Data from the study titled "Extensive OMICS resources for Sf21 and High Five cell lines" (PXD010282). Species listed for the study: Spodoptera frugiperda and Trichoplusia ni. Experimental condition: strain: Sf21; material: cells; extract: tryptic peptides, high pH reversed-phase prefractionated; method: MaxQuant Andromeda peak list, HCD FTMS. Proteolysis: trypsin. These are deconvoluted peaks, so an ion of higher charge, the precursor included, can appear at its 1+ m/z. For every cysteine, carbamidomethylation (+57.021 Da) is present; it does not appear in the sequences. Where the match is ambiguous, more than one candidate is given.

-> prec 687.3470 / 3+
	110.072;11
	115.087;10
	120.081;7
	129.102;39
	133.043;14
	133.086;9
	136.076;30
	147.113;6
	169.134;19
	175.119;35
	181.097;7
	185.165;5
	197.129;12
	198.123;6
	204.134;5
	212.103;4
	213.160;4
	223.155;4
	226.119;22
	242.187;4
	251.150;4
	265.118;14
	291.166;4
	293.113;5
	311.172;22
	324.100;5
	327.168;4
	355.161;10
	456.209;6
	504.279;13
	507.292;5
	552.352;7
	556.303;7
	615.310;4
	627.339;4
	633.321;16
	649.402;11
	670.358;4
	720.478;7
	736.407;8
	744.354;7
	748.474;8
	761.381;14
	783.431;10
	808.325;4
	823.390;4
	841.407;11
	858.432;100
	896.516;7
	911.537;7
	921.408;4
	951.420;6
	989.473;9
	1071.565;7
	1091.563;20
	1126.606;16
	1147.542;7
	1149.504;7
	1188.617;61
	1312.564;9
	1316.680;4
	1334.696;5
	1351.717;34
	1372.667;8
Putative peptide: IKPVNPVYCMPQETIDR
Conf.: near certain
Modifications: only the fixed ones
Error: -1.9 ppm
Matched intensity: 47%
Bond coverage: 11 of 16
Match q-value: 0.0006
Annotation:
C(cam) immonium	133.043
Y immonium	136.076
y1	175.119
b2	242.187
internal PVN	311.172
internal PQE	355.161
internal PQET	456.209
y4	504.279
internal PVNPV	507.292
b5	552.352
y5-H2O	615.310
y5	633.321
b6	649.402
internal PVNPVY	670.358
a7	720.478
y6-NH3	744.354
b7	748.474
y6	761.381
y7-NH3	841.407
y7	858.432
b8	911.537
y8	989.473
b9	1071.565
y9	1149.504
y10	1312.564